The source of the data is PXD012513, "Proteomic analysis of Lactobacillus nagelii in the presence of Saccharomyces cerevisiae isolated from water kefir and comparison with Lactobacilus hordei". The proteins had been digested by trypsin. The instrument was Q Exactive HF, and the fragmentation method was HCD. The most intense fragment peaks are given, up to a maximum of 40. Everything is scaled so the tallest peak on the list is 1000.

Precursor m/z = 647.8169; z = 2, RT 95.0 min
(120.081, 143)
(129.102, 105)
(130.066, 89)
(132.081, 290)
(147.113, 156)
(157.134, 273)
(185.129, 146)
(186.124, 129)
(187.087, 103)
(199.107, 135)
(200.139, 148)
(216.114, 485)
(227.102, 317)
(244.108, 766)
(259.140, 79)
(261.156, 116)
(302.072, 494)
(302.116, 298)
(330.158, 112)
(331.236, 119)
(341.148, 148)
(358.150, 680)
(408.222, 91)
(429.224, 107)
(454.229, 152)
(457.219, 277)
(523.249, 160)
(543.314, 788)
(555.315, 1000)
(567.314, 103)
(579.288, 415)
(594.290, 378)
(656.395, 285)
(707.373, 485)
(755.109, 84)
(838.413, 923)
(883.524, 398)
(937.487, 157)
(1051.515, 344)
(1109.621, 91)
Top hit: GWNVMIADFNK (0.99)
Mods: none
Elemental formula: C59H87N15O16S
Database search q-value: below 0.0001
Protein's organism: Liquorilactobacillus hordei
Neutral mass: 1293.619 Da
Residues whose order the peaks leave open: G1-W2
Fragment annotation: 838.413 (y7), 244.108 (b2), 358.150 (b3), 707.373 (y6), 216.114 (a2), 594.290 (y5), 1051.515 (y9), 457.219 (b4), 523.249 (y4), 937.487 (y8), 147.113 (y1), 120.081 (imm(F)), 261.156 (y2), 330.158 (a3), 429.224 (a4), 129.102 (y1-H2O), 408.222 (y3)
Apparently also in the isolation window: IAPENLIPDALK (2+), giving 185.129 (b2), 331.236 (y3), 543.314 (y5), 656.395 (y6), 883.524 (y8), 1109.621 (y10)